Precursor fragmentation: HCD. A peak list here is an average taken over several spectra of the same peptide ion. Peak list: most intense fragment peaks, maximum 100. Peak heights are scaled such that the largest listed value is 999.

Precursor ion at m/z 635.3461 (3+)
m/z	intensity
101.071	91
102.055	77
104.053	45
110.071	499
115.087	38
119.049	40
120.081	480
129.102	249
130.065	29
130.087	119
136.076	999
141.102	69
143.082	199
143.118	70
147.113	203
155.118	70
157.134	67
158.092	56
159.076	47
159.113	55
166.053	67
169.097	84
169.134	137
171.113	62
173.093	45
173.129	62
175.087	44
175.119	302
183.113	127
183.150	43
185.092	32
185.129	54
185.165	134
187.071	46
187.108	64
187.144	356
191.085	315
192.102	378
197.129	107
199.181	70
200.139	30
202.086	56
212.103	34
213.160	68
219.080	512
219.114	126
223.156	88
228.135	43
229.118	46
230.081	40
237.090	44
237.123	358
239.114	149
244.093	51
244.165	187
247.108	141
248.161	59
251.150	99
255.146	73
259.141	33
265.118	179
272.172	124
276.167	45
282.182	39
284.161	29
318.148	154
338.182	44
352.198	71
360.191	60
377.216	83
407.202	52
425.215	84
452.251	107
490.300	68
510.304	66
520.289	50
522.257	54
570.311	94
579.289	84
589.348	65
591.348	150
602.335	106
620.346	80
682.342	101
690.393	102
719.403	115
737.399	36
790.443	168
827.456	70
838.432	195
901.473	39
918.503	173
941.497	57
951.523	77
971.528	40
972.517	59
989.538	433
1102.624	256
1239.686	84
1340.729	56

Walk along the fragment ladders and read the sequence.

A precursor at m/z 635.3461 with charge 3+ means a neutral mass of 1903.016 Da.

y ladder from the C-terminus, baseline water + proton = 19.018:
y1 175.119: +156.101 = R
y2 276.167: +101.048 = T
y3 377.216: +101.049 = T
y4 490.300: +113.084 = L/I
y5 591.348: +101.048 = T
y6 719.403: +128.055 = Q
y7 790.443: +71.040 = A
y8 918.503: +128.060 = Q
y9 989.538: +71.035 = A
y10 1102.624: +113.086 = L/I
y11 1239.686: +137.062 = H
y12 1340.729: +101.043 = T
From the last y ion to the intact peptide (MH+): 563.29 = an unread stretch

Together the steps give {563.29}THLAQAQTLTTR, with each open stretch written as its mass. Any L could be I.

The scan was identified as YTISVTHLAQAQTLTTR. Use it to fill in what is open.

The gap of 563.29 is YTISV, calculated 563.296.
Whole peptide: calculated 1903.016 Da, measured 1903.016.

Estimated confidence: near certain
Fragment matches: immonium Y at 136.076, immonium H at 110.071, y9 at 989.538, a2 at 237.123, y1 at 175.119, y10 at 1102.624, b2 at 265.118, y8 at 918.503, y7 at 790.443, y5 at 591.348, b2-H2O at 247.108, y6 at 719.403, immonium Q at 101.071, int SVTH at 425.215, y11 at 1239.686, y3 at 377.216, y11²⁺ at 620.346, int THL at 352.198, y4 at 490.300, b3-H2O at 360.191, y9-NH3 at 972.517, y12 at 1340.729, y1-NH3 at 158.092, y2 at 276.167, int VTH at 338.182, y9-H2O at 971.528, y8-NH3 at 901.473, y2-NH3 at 259.141